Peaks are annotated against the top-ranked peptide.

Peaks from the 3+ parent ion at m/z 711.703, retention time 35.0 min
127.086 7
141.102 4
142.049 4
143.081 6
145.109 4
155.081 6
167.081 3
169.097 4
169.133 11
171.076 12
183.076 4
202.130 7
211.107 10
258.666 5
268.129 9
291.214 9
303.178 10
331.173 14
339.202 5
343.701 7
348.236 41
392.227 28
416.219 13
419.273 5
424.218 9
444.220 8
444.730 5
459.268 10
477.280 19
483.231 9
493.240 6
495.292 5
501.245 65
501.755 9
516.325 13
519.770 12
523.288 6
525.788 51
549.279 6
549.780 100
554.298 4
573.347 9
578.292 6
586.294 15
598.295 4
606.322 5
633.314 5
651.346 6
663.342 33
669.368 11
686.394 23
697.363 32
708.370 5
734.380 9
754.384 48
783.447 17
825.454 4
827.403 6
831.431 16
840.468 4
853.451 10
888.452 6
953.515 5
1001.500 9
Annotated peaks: tag ion 145.109, y4++ 258.666, int. GPP[Oxidation] 268.129, y1 291.214, y6++ 343.701, y2 348.236, y7++ 392.227, y3 419.273, int. PP[Oxidation]GPAG 493.240, y4 516.325, y10++ 525.788, y11++ 554.298, y5 573.347, y6-NH3 669.368, y6 686.394, b6 697.363, y7 783.447, y8 840.468, y9 953.515
Candidate peptides:
- [iTRAQ4plex]-VGP[Oxidation]P[Oxidation]GP[Oxidation]SGNAGPP[Oxidation]GPP[Oxidation]GPAGK[iTRAQ4plex] | 0.35

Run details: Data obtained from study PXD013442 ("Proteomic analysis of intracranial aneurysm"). The origin of the sample is Homo sapiens. Conditions of this sample: material: brain vessel tissue; groups in itraq mix: control and three intracranial aneurysm subgroups (pooled). Digestion was done with trypsin. Measured on LTQ Orbitrap (HCD).